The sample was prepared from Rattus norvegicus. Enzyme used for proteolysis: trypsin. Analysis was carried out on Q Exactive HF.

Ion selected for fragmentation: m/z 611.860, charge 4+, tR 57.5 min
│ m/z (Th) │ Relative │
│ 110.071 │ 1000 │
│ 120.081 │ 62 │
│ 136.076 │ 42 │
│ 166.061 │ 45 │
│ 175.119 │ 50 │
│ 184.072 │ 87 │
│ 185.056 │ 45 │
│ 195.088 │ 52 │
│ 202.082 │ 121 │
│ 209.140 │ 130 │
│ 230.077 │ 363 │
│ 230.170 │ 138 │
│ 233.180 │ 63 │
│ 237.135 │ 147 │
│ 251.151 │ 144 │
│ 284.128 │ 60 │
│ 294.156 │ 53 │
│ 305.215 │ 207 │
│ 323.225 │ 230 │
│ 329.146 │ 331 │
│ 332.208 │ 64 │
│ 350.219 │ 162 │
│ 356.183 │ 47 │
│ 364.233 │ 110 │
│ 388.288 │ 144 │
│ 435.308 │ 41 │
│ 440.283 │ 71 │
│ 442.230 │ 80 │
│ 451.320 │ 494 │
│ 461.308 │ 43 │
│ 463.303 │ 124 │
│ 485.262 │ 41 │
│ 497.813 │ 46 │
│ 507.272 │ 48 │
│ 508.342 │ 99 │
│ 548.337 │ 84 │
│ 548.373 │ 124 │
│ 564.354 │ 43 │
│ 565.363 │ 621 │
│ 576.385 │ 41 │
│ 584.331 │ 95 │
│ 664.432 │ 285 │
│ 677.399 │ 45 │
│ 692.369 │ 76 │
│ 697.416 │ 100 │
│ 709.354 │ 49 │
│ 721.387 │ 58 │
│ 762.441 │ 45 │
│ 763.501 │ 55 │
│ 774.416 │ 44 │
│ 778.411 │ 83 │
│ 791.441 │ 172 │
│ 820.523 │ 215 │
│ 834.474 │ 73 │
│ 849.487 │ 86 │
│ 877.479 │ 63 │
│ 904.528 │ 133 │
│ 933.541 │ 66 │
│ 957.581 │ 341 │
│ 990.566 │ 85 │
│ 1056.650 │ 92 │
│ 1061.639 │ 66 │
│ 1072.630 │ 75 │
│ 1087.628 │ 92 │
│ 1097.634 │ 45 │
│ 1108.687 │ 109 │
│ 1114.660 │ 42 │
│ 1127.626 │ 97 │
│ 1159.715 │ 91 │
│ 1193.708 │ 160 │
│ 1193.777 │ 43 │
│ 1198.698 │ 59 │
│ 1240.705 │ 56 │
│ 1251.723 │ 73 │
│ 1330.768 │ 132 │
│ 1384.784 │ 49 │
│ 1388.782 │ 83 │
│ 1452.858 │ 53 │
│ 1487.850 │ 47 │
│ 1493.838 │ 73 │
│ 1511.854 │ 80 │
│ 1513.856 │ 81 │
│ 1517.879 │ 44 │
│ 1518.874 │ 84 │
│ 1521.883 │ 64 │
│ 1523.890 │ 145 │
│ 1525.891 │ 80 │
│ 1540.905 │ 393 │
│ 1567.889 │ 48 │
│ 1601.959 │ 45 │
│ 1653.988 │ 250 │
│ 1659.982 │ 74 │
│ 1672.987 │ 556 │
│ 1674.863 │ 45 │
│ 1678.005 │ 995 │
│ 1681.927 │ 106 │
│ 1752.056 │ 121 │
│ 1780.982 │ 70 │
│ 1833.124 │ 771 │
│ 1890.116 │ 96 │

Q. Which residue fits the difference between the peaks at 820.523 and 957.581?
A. The residue mass of histidine (H) is 137.059, which matches the gap of 137.058.

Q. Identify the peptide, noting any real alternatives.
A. NDVILHVLPLHHVHGVVNK(tmtpro) - 99%

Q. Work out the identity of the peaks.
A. 451.320 -> y1 | 565.363 -> y2 | 664.432 -> y3 | 763.501 -> y4 | 820.523 -> y5 | 957.581 -> y6 | 1056.650 -> y7 | 1193.708 -> y8 | 1330.768 -> y9 | 1540.905 -> y11 | 1653.988 -> y12 | 1890.116 -> y14 | 230.077 -> b2 | 329.146 -> b3 | 442.230 -> b4 | 692.369 -> b6 | 791.441 -> b7 | 904.528 -> b8 | 1114.660 -> b10 | 1251.723 -> b11 | 1388.782 -> b12 | 1487.850 -> b13 | 1681.927 -> b15 | 548.337 -> y2-NH3 | 1523.890 -> y11-NH3 | 762.441 -> y11-NH3++ | 774.416 -> b7-NH3 | 1097.634 -> b10-NH3 | 202.082 -> a2 | 195.088 -> int HG | 209.140 -> int HV-CO | 237.135 -> int HV | 251.151 -> int LH | 294.156 -> int VHG | 350.219 -> int LHV | 364.233 -> int ILH | 463.303 -> int VILH | 485.262 -> int PLHH | 584.331 -> int PLHHV | 721.387 -> int PLHHVH | 110.071 -> immonium H | 305.215 -> whole tag